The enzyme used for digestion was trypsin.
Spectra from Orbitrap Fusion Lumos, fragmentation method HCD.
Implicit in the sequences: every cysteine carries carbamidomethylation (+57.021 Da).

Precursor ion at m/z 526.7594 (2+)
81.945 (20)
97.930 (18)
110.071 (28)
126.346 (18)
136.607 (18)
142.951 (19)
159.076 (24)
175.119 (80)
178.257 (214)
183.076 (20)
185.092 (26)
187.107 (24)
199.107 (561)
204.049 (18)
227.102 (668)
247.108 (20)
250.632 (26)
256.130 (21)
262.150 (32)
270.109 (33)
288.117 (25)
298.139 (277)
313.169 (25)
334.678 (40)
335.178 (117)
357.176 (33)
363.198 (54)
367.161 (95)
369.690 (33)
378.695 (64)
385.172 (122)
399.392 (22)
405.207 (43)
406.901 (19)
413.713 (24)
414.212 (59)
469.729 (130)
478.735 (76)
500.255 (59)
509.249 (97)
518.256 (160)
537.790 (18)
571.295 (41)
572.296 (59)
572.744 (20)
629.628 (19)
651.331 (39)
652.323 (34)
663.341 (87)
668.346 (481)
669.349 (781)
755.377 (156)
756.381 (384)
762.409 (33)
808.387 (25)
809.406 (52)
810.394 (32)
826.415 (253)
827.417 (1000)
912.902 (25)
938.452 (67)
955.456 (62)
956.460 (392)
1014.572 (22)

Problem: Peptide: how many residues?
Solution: It contains 10 residues.

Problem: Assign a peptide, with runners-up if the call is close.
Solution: PEASPAHTSR - confident

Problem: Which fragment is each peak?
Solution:
imm(H): 110.07
internal AS: 159.08
y1: 175.12
internal SP: 185.09
a2: 199.11
b2: 227.10
internal ASP: 256.13
y2: 262.15
internal EAS-H2O: 270.11
internal EAS: 288.12
b3: 298.14
y6++: 334.68
a4: 357.18
y3: 363.20
b4-H2O: 367.16
b4: 385.17
y8++: 413.71
y4: 500.26
y5: 571.30
y6: 668.35
y7: 755.38
y8: 826.42
y9: 955.46

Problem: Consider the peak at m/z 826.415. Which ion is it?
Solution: The annotation at m/z 826.415 is y8, which stands for the last 8 residues (ASPAHTSR), charge 1+.

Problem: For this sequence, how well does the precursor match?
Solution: Calculated m/z: 526.7596; error: -0.4 ppm.

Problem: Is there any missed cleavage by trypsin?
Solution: None.

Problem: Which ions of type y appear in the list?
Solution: y1, y2, y3, y4, y5, y6, y7, y8 and y9.